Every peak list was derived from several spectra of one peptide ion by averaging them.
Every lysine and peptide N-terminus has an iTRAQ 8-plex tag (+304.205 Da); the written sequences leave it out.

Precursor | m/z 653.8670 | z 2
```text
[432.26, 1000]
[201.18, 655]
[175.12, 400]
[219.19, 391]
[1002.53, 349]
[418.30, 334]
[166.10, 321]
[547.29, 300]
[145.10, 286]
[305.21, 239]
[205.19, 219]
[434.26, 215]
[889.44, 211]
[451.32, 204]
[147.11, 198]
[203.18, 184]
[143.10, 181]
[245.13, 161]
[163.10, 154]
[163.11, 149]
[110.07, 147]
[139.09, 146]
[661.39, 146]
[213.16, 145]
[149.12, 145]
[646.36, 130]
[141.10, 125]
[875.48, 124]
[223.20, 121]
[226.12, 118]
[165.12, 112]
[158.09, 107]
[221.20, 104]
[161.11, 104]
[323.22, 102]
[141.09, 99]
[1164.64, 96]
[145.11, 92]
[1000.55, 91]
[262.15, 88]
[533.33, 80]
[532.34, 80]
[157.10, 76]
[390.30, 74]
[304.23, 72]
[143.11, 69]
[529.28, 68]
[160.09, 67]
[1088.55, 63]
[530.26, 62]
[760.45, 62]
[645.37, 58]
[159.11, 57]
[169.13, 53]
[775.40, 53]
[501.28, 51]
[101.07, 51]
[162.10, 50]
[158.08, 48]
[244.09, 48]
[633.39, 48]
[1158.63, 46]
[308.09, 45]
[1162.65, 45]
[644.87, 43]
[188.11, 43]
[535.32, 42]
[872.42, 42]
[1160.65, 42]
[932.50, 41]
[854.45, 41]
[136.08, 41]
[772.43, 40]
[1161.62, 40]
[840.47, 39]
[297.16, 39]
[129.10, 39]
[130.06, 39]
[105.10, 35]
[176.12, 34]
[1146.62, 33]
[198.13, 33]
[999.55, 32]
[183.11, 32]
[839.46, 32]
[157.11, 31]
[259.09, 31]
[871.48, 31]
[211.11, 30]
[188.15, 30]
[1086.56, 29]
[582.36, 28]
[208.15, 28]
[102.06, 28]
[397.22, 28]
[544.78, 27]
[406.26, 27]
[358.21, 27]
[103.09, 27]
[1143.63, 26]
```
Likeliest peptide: INEVN(+0.98)GISR
P(correct): 99%
Competing matches: none close
Molecular formula: C48[13C]7H95N16[15N]O19; Source protein: GMP synthase [glutamine-hydrolyzing] (guaA, P04079)
Ion assignments: {"102.06": "imm(E)", "157.11": "y1-H2O", "158.09": "y1-NH3", "175.12": "y1", "245.13": "y2-NH3", "262.15": "y2", "305.21": "tag ion", "358.21": "y3-NH3", "390.30": "a1", "418.30": "b1", "432.26": "y4", "529.28": "y5-H2O", "530.26": "y5-NH3", "532.34": "b2", "547.29": "y5", "633.39": "a3", "644.87": "parent-H2O^2", "645.37": "parent-NH3^2", "646.36": "y6", "661.39": "b3", "760.45": "b4", "775.40": "y7", "872.42": "y8-NH3", "875.48": "b5", "889.44": "y8", "932.50": "b6"}

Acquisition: Species sampled: Escherichia coli. How were the ions fragmented? By HCD.